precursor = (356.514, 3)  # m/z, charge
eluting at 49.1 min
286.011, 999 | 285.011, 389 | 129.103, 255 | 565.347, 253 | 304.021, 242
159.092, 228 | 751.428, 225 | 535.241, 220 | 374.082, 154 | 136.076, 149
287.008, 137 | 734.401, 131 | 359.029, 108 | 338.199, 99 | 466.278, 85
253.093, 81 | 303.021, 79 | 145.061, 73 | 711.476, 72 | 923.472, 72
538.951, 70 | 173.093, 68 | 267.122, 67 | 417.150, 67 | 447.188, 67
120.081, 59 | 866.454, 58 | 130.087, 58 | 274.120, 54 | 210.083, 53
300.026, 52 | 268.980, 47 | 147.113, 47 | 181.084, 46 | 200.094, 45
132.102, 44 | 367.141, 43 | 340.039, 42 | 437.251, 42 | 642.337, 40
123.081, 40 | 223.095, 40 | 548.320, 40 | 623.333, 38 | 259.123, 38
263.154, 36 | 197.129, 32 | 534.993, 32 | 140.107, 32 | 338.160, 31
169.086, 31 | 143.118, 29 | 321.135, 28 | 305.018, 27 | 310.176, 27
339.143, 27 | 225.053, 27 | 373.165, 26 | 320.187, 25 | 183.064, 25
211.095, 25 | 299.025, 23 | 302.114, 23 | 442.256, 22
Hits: {"GSGDWVRYK": "99%"}
Calculated monoisotopic mass: 1066.5196 Da | Bonds covered: 7 of 8 | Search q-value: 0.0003 | Organism: Homo sapiens | Residues whose order the peaks leave open: G1-S2
Ion assignments:
ion	m/z
y(1)-H2O	129.103
y(4)	565.347
imm W	159.092
y(5)	751.428
imm Y	136.076
y(5)-NH3	734.401
y(3)	466.278
b(2)	145.061
y(7)	923.472
y(6)	866.454
y(1)-NH3	130.087
y(1)	147.113
y(4)-NH3	548.320
y(2)	310.176
internal-WVR	442.256

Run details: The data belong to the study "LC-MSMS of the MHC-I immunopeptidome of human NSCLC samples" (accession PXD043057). The origin of the sample is Homo sapiens. The sample: material: lung tumor tissue; clinical group: non-small cell lung carcinoma; extract: MHC class I immunoprecipitation (W6/32), eluted peptides. No protease was added before measurement. Acquisition was done on orbitrap.